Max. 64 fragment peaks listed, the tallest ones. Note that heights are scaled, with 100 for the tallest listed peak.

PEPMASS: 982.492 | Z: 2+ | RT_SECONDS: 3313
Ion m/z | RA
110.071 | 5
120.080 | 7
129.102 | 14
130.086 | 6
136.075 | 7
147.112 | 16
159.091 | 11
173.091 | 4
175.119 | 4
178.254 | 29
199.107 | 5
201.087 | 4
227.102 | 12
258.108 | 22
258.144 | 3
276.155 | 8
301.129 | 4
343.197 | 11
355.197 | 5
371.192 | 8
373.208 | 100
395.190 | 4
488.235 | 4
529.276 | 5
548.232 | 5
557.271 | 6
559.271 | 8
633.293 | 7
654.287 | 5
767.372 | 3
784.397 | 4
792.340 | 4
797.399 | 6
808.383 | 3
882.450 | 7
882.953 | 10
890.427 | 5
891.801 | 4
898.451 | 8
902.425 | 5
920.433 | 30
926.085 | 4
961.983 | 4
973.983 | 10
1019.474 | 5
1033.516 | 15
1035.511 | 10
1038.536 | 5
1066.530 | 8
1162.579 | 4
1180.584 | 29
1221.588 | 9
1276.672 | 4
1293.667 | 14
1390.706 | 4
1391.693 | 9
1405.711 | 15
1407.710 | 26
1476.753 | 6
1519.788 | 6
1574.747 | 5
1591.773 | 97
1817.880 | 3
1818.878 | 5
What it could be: none found

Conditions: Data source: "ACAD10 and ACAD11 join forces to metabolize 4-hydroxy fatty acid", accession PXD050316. Source organism: Homo sapiens. The sample: material: cell lysate affinity pull-down; extract: anti-HA pull-down. enzyme=trypsin. Instrument and fragmentation method: Orbitrap Fusion Lumos, HCD.